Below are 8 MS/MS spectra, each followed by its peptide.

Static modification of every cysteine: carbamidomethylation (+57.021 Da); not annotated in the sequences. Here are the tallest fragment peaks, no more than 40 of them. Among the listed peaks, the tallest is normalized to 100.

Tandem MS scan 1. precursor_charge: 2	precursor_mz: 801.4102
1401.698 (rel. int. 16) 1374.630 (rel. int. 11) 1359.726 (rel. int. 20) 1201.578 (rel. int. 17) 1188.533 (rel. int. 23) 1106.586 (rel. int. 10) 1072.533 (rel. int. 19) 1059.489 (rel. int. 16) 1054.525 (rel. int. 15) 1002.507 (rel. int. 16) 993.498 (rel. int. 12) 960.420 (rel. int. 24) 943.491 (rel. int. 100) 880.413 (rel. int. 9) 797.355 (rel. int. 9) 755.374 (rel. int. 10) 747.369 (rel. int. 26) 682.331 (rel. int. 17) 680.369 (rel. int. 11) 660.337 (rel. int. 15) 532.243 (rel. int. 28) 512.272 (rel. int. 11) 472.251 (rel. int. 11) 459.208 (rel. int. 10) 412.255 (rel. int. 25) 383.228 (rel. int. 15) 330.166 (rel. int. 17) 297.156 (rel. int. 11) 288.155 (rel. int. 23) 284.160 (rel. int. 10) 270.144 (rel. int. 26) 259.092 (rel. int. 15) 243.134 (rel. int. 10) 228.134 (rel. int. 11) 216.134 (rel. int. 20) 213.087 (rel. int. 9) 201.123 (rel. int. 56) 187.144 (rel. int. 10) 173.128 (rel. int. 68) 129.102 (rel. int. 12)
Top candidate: TVSLEEPVSKPDMGL 0.99
Measured neutral mass: 1600.806 Da
Interpreted peaks: a2 at 173.128, b2 at 201.123, int PD at 213.087, int SK at 216.134, int LE at 243.134, int EE at 259.092, b3-18 at 270.144, int PVS at 284.160, b3 at 288.155, int SLE at 330.166, b4-18 at 383.228, int PVSK at 412.255, int SLEE at 459.208, y9^2 at 472.251, b5-18 at 512.272, y5 at 532.243, y6 at 660.337, y7 at 747.369, y9 at 943.491, y10-18 at 1054.525, y10 at 1072.533, y11 at 1201.578, y13 at 1401.698

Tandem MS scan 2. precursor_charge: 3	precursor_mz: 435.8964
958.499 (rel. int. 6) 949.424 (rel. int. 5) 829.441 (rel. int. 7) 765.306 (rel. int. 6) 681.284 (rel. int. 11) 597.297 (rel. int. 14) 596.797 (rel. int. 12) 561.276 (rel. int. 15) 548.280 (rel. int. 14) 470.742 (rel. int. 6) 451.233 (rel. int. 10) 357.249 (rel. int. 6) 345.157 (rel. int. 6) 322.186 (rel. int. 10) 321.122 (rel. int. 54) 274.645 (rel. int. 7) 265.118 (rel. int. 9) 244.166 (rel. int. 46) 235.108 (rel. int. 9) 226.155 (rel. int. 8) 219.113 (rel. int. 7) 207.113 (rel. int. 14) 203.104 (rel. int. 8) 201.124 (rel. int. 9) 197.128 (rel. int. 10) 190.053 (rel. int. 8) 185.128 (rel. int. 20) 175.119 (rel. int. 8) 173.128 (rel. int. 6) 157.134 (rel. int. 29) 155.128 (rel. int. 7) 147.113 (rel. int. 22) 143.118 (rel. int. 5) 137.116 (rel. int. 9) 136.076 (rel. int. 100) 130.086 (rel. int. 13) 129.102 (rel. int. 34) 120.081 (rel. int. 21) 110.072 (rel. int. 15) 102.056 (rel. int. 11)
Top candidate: LAYEDKNDIPK 0.99
Measured neutral mass: 1304.667 Da
Interpreted peaks: immonium E at 102.056, y1-18 at 129.102, y1-17 at 130.086, immonium Y at 136.076, y1 at 147.113, a2 at 157.134, b2 at 185.128, int AY-28 at 207.113, y2-18 at 226.155, int AY at 235.108, y2 at 244.166, y3 at 357.249, y8-18^2 at 470.742, y9^2 at 561.276, y10^2 at 596.797, y10^2 isotope at 597.297, y7 at 829.441, b8 at 949.424

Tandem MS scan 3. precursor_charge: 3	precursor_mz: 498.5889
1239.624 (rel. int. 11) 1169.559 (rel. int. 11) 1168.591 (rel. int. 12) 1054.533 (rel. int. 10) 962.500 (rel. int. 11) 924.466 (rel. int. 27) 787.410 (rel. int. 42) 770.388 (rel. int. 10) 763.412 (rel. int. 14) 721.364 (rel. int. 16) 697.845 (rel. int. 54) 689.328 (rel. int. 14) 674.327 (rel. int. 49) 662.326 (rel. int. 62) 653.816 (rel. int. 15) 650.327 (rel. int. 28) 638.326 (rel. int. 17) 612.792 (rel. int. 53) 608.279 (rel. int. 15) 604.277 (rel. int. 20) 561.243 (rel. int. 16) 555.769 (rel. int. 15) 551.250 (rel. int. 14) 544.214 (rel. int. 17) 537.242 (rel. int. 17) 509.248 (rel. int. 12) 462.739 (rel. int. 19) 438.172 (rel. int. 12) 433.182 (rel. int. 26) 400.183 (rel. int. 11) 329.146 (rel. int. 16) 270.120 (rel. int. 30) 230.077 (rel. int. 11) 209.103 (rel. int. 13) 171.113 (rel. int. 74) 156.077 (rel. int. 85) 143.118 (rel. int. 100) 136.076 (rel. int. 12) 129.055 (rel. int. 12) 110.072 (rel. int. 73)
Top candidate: VAVNDAHLLQYNH 0.99
Measured neutral mass: 1492.745 Da
Interpreted peaks: immonium H at 110.072, immonium Y at 136.076, a2 at 143.118, y1 at 156.077, b2 at 171.113, int AH at 209.103, int ND at 230.077, y2 at 270.120, int VND at 329.146, int AVND at 400.183, y3 at 433.182, int NDAH at 438.172, y7^2 at 462.739, y4-17 at 544.214, y9^2 at 555.769, y4 at 561.243, y10-17^2 at 604.277, y10^2 at 612.792, y11-17^2 at 653.816, y11^2 at 662.326, y5 at 674.327, y12^2 at 697.845, y6-17 at 770.388, y6 at 787.410, y7 at 924.466

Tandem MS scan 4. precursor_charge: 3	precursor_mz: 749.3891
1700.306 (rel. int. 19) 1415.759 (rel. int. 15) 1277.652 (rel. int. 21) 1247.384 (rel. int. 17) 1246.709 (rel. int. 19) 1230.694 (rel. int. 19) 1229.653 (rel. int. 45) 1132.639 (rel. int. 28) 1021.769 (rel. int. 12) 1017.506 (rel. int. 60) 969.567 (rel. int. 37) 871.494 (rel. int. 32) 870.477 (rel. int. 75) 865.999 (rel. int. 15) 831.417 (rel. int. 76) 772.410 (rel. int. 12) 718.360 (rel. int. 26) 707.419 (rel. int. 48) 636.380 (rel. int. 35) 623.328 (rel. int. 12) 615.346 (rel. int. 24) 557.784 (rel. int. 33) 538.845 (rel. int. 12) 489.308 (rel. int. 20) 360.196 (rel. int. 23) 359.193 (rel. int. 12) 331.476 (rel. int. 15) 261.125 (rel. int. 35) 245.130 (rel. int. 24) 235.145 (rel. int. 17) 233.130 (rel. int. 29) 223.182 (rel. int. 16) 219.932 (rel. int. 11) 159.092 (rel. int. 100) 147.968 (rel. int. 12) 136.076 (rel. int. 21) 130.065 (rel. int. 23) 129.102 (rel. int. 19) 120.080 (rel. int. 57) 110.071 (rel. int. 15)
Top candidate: SGTETNKIWPYVYAFLQTK 0.90
Measured neutral mass: 2245.145 Da
Interpreted peaks: immonium F at 120.080, y1-18 at 129.102, immonium Y at 136.076, immonium W at 159.092, int PY-28 at 233.130, int PY at 261.125, y3-17 at 359.193, int PYV at 360.196, y4 at 489.308, b10^2 at 557.784, y10^2 at 615.346, y5 at 636.380, y6 at 707.419, b8 at 831.417, y7 at 870.477, y8 at 969.567, b9 at 1017.506, y10 at 1229.653, y11 at 1415.759

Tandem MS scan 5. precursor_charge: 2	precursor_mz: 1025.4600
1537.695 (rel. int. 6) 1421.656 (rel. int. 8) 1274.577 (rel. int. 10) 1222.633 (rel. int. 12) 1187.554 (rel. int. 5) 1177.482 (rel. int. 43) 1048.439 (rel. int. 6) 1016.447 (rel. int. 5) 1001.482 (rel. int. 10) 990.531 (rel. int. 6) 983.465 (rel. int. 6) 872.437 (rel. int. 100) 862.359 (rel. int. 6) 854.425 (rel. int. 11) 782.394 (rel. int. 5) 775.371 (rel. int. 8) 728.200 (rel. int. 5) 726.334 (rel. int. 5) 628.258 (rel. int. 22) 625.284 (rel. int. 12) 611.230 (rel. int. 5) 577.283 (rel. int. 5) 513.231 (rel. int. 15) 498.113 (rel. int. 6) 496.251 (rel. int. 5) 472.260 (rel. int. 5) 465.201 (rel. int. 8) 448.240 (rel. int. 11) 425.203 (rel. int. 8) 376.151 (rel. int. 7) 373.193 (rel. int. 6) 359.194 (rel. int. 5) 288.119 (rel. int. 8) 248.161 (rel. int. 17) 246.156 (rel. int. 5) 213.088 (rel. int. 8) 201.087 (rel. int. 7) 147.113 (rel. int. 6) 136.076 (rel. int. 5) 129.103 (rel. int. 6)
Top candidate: [Acetyl]-GAEVDDFSWEPPTEAETK 0.90
Measured neutral mass: 2048.905 Da
Interpreted peaks: y1-18 at 129.103, y1 at 147.113, int AE at 201.087, y2 at 248.161, y3-18 at 359.194, int EPPT at 425.203, y4 at 448.240, y5 at 577.283, b6-18 at 611.230, int PPTEAE at 625.284, y8-18 at 854.425, y8 at 872.437, y9-18 at 983.465, y9 at 1001.482, p-18^2 at 1016.447, y10 at 1187.554, y11 at 1274.577, y12 at 1421.656

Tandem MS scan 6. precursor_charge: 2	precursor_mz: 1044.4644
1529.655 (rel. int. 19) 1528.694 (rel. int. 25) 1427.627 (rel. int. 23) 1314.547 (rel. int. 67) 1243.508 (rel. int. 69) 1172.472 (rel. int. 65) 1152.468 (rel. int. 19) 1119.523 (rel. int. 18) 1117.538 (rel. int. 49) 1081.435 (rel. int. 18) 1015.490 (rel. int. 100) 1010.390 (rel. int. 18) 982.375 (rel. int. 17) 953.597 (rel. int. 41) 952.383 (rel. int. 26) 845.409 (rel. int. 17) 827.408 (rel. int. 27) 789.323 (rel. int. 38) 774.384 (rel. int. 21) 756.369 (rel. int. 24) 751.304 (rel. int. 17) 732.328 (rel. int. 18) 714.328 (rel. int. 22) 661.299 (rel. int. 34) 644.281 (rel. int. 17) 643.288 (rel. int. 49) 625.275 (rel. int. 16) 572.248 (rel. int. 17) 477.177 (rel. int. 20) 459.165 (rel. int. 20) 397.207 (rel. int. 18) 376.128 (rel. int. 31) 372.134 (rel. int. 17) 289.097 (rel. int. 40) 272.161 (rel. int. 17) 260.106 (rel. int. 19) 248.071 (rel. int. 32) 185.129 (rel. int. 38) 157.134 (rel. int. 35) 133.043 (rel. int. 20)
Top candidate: ALSCQTLAAGYYHTECVSG 0.99
Measured neutral mass: 2086.914 Da
Interpreted peaks: immonium C(cam) at 133.043, a2 at 157.134, b2 at 185.129, int SC at 248.071, int CV at 260.106, b3 at 272.161, int CQ at 289.097, int SCQ at 376.128, int SCQT at 477.177, b6-18 at 643.288, b6 at 661.299, b7-18 at 756.369, b7 at 774.384, y7 at 789.323, b8-18 at 827.408, y8 at 952.383, b11-17 at 1119.523, y10 at 1172.472, y11 at 1243.508, y12 at 1314.547, y13 at 1427.627

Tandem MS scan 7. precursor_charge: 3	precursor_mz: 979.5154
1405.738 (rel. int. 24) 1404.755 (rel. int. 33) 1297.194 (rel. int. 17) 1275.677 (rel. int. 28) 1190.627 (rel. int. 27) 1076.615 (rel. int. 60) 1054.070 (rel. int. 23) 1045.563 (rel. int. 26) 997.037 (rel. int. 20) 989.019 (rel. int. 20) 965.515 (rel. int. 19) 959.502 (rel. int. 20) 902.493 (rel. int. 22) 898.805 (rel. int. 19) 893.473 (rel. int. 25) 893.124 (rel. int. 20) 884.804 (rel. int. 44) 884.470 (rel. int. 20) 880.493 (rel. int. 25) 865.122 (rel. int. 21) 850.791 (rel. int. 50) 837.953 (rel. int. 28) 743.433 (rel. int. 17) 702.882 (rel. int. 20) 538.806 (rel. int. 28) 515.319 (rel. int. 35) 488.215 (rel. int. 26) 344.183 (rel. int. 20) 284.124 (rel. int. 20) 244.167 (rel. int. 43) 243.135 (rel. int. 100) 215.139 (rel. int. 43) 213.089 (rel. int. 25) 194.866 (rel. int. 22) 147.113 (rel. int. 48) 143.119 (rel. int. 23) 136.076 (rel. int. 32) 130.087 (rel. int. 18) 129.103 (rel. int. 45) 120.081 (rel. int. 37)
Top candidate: LETPDFQLFK[Carbamyl]NGVAQEPVHLDSPAIK 0.85; alternatively [Carbamyl]-LETPDFQLFKNGVAQEPVHLDSPAIK 0.05
The site of the modification is ambiguous.
Measured neutral mass: 2935.524 Da
Interpreted peaks, taking the likeliest candidate: immonium F at 120.081, y1-18 at 129.103, y1-17 at 130.087, y1 at 147.113, int PD at 213.089, a2 at 215.139, b2 at 243.135, b3 at 344.183, int PDFQ at 488.215, y5 at 515.319, y10^2 at 538.806, y13^2 at 702.882, y7 at 743.433, y16^2 at 837.953, y23^3 at 865.122, y8 at 880.493, y24^3 at 898.805, y18^2 at 997.037, y10 at 1076.615, y13 at 1404.755

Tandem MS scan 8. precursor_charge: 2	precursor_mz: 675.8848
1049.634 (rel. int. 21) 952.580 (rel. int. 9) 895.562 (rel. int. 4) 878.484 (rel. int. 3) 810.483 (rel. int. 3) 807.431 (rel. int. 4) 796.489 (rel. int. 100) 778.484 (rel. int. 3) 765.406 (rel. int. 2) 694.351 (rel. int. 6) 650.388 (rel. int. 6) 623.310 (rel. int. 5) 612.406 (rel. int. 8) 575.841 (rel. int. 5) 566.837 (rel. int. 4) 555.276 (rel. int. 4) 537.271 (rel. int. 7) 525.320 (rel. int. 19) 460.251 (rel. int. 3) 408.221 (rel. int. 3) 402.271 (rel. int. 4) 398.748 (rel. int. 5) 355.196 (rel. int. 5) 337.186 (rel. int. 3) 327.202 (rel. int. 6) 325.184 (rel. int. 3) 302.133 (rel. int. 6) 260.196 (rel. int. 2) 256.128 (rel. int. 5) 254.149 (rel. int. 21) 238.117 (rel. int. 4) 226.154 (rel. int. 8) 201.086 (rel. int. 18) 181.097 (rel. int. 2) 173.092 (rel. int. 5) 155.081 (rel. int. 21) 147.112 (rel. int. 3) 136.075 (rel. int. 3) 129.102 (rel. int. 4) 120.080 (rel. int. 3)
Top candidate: AETPGVPSPIAALK 0.99
Measured neutral mass: 1349.755 Da
Interpreted peaks: y1-18 at 129.102, y1 at 147.112, int PG at 155.081, a2 at 173.092, b2 at 201.086, int TPG-18 at 238.117, int PGV at 254.149, int TPG at 256.128, y2 at 260.196, b3 at 302.133, int TPGV at 355.196, y8^2 at 398.748, y4 at 402.271, y11^2 at 525.320, b6 at 555.276, y12-18^2 at 566.837, y12^2 at 575.841, y6 at 612.406, y8-18 at 778.484, y8 at 796.489, y9 at 895.562, y10 at 952.580, y11 at 1049.634

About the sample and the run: The sample material stems from Homo sapiens. Tandem mass spectra were obtained by HCD.